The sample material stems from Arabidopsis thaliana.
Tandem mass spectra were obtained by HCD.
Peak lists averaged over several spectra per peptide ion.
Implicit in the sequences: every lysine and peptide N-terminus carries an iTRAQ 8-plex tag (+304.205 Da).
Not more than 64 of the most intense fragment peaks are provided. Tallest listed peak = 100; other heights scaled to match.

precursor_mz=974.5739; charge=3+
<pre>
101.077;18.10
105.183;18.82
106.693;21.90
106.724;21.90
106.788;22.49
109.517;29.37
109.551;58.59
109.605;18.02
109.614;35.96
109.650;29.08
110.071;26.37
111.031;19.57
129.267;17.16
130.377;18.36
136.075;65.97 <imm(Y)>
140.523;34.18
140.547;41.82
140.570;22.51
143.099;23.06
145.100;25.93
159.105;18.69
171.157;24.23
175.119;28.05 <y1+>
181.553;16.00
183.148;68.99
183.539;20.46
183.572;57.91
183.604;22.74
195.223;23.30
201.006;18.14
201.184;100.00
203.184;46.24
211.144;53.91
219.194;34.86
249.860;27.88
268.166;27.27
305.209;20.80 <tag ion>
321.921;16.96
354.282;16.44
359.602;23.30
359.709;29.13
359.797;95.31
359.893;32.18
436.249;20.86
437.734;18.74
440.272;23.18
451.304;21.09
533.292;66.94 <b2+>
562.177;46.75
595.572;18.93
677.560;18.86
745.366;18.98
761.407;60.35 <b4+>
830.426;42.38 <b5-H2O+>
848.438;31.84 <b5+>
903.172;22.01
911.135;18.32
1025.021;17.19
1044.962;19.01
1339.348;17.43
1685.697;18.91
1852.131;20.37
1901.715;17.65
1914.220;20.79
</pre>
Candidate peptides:
#1 NNLDSPLVLGYPSKPIGLFIR (possible)